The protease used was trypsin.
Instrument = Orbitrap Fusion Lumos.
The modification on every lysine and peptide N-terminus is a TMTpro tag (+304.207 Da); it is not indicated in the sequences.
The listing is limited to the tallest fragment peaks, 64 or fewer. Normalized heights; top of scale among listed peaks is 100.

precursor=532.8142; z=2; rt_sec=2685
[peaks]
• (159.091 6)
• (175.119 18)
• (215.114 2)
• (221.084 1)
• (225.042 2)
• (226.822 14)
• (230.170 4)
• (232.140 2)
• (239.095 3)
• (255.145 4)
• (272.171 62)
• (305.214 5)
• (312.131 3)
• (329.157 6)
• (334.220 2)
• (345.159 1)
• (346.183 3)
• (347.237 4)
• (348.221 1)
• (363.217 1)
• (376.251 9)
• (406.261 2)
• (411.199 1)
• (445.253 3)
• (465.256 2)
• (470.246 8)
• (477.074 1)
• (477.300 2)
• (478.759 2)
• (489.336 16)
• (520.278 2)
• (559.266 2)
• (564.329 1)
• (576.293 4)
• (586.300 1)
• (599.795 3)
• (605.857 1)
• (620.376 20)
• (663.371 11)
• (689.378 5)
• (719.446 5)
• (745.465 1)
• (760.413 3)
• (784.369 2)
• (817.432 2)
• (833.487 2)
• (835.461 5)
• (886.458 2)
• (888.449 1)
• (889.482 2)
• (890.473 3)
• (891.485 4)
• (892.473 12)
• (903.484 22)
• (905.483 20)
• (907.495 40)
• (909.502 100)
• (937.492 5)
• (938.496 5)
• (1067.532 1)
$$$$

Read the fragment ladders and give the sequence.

Neutral precursor mass: 1063.614 Da, from m/z 532.8142 at charge 2+.

Stepping through the y ions from the C-terminus, beginning from water plus a proton (19.018):
y1 175.119: +156.101 = R
y2 232.140: +57.021 = G
y3 346.183: +114.043 = N
y4 445.253: +99.070 = V
y5 576.293: +131.040 = M
y6 689.378: +113.085 = L/I
From the last y ion to the whole peptide (MH+): 375.24 = A with the terminal +304.21

From a start of one proton (1.007), the b ions read from the N-terminal end:
b1 376.251: +375.244 = A with the terminal +304.21
b2 489.336: +113.085 = L/I
b3 620.376: +131.040 = M
b4 719.446: +99.070 = V
b5 833.487: +114.041 = N
Delta mass, final b ion to full peptide (MH+ minus water): 213.12 = a gap that fits G + R, or N + V (order open)

Answer: the peptide is AIMVNGR, with calculated mass 1063.613 Da. The ladders do not distinguish L from I.

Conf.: confident, 99%
Explained peaks: y1+ 175.119 | y2+ 232.140 | y3+ 346.183 | y4+ 445.253 | y5+ 576.293 | y6+ 689.378 | b1+ 376.251 | b2+ 489.336 | b3+ 620.376 | b4+ 719.446 | b5+ 833.487 | y2-NH3+ 215.114 | y3-NH3+ 329.157 | y5-NH3+ 559.266 | intact tag 305.214